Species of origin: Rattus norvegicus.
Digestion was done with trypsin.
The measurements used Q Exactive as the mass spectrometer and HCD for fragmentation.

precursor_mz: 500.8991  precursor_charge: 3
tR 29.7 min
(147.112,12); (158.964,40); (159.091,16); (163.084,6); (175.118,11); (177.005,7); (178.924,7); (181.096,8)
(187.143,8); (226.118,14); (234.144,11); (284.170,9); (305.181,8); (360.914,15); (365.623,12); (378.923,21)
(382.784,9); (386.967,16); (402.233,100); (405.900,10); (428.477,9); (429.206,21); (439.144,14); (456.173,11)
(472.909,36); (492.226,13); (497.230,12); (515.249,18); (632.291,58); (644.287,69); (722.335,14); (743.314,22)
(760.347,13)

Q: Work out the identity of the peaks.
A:
- y(1), 147.11
- y(2), 234.14
- y(3), 305.18
- y(4), 402.23
- y(6), 632.29
- y(7), 760.35
- y(8)^2, 429.21
- b(4), 515.25
- b(5), 644.29
- y(7)-NH3, 743.31
- b(4)-H2O, 497.23
- int. PQ, 226.12
- int. PQDD, 456.17

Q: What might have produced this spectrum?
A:
* KQEEEPQDDPASK [99%]

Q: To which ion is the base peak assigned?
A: m/z: 402.233 | Ion: y(4) | Description: the last 4 residues (PASK), charge 1+